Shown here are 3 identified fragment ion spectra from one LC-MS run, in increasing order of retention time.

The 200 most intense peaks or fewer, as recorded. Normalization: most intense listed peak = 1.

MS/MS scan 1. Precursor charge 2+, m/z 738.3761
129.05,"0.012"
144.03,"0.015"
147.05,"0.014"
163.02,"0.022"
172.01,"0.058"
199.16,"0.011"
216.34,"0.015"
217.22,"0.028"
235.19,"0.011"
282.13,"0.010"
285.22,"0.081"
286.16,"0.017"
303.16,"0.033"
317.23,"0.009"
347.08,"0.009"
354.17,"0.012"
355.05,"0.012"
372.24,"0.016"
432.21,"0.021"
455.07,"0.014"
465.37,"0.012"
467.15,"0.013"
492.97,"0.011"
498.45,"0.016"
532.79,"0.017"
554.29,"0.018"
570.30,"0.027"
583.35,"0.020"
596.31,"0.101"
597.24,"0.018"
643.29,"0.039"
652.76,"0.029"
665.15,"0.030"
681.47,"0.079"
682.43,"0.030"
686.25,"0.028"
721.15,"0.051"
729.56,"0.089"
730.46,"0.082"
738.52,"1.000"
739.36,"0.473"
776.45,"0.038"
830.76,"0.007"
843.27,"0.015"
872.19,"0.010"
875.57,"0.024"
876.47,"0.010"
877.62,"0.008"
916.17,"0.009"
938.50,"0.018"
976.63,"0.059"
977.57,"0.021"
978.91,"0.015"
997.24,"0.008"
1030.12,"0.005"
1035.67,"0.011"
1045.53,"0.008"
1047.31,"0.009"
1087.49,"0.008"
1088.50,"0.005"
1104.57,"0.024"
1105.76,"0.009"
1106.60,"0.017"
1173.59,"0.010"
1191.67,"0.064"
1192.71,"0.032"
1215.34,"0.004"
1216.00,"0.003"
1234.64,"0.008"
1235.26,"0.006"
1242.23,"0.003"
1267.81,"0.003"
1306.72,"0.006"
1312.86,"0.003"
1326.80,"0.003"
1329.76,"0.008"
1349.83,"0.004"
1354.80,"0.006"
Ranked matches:
#1 NGLSQTVSQEERK | firm
Calculated monoisotopic mass: 1474.7376 Da; Share of listed intensity explained: 28%; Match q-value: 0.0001; Neutral mass: 1474.738 Da
Peak annotations: 596.31 = y10^2 | 729.56 = parent-18^2 | 285.22 = b3 | 681.47 = y12^2 | 1191.67 = y10 | 976.63 = y8 | 172.01 = b2 | 776.45 = y6 | 303.16 = y2 | 1192.71 = y10 isotope | 875.57 = y7 | 1104.57 = y9 | 432.21 = y3 | 977.57 = y8 isotope | 583.35 = b6-18 | 372.24 = b4 | 144.03 = a2 | 147.05 = y1 | 129.05 = y1-18 | 355.05 = b4-17 | 354.17 = b4-18 | 876.47 = y7 isotope | 1173.59 = b11 | 1105.76 = y9 isotope | 1329.76 = b12 | 1312.86 = b12-17

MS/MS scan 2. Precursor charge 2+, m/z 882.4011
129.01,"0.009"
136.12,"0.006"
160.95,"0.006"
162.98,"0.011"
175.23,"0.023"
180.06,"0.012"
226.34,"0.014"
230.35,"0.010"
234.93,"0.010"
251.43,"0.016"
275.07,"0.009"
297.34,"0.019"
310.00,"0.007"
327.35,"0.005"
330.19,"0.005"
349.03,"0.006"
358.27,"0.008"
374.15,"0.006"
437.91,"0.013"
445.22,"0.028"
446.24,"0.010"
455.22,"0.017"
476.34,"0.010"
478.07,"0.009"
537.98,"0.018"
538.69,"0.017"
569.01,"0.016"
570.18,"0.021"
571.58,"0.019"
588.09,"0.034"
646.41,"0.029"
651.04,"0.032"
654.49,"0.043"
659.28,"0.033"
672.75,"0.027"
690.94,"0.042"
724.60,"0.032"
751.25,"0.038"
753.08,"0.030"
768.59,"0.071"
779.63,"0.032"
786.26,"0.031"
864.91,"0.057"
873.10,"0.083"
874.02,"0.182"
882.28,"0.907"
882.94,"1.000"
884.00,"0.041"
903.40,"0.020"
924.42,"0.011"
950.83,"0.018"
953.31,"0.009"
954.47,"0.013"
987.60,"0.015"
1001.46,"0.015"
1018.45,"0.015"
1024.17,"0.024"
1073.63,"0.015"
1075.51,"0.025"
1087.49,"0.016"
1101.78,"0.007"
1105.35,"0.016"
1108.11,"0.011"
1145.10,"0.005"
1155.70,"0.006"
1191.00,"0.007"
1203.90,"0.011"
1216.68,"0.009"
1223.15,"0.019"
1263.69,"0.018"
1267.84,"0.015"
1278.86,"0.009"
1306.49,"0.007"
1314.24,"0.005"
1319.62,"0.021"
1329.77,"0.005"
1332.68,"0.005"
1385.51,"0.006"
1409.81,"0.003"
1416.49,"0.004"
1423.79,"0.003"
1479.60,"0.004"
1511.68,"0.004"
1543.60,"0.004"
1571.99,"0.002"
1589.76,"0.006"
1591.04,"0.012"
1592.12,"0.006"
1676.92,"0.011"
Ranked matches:
#1 HFGSTESITDEDGGRR | good
Calculated monoisotopic mass: 1762.7871 Da; Share of listed intensity explained: 8%; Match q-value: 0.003; Neutral mass: 1762.788 Da
Peak annotations: 873.10 = parent-18^2 | 659.28 = b6 | 445.22 = y4 | 1075.51 = b10 | 175.23 = y1 | 1319.62 = b12 | 1087.49 = y10-18 | 1001.46 = y9-17 | 1018.45 = y9 | 446.24 = y4 isotope | 1216.68 = y11-18 | 1589.76 = b15 | 1479.60 = y14

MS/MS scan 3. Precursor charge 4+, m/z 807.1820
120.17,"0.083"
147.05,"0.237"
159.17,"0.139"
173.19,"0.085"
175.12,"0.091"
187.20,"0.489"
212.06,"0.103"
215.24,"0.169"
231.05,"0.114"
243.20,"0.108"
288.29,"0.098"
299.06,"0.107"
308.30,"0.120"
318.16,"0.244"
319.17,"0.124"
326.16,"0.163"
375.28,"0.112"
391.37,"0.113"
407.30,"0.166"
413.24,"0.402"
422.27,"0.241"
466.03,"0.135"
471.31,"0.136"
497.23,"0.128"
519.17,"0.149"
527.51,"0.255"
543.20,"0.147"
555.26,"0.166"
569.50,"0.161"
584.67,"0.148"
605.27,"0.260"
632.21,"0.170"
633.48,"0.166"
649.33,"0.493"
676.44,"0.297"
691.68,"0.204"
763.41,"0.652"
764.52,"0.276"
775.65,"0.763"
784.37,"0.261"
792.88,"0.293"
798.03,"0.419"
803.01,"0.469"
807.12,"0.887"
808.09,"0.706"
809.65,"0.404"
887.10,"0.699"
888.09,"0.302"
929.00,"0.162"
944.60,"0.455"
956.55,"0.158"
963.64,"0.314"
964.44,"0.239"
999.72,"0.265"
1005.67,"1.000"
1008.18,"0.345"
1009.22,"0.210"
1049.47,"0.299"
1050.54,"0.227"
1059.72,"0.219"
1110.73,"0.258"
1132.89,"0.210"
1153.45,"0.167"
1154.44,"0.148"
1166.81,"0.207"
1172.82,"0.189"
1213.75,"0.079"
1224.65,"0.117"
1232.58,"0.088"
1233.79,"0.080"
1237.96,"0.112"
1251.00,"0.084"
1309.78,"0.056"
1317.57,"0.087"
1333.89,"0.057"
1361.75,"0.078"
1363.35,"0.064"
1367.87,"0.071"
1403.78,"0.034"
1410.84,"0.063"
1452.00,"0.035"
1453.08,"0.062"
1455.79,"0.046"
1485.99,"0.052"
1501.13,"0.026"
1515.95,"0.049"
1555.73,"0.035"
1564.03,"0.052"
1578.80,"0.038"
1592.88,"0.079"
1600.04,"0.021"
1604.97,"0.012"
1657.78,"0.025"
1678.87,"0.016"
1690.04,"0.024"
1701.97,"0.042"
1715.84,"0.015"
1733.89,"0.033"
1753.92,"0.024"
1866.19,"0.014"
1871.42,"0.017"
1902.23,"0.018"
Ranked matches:
#1 QGHVNLPPLEFKPALMLETFSISAVVMEK | firm
Calculated monoisotopic mass: 3224.6978 Da; Share of listed intensity explained: 30%; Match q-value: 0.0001; Neutral mass: 3224.699 Da
Peak annotations: 887.10 = b16^2 | 763.41 = y7 | 649.33 = b6 | 803.01 = parent-18^4 | 1008.18 = b18^2 | 963.64 = y9 | 676.44 = y6 | 792.88 = y14^2 | 764.52 = y7 isotope | 605.27 = y5 | 1110.73 = y10 | 422.27 = b4 | 147.05 = y1 | 1166.81 = b21-18^2 | 407.30 = y3 | 956.55 = b9 | 519.17 = b5-17 | 543.20 = b10^2 | 212.06 = b4^2 | 1232.58 = b11 or b22^2 | 120.17 = immonium F | 1866.19 = y17

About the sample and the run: The sample comes from Mus musculus. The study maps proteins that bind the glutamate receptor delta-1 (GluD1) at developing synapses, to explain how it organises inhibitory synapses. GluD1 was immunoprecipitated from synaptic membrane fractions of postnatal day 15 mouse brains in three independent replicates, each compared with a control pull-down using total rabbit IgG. Recorded for this sample: strain: Swiss; material: brain synaptic membrane fraction; time: postnatal day 15; extract: immunoprecipitation, on-bead tryptic digest. The sample was digested using trypsin. Instrument: Orbitrap Fusion Lumos; fragmentation: HCD. Fragment tolerance: 0.5 m/z.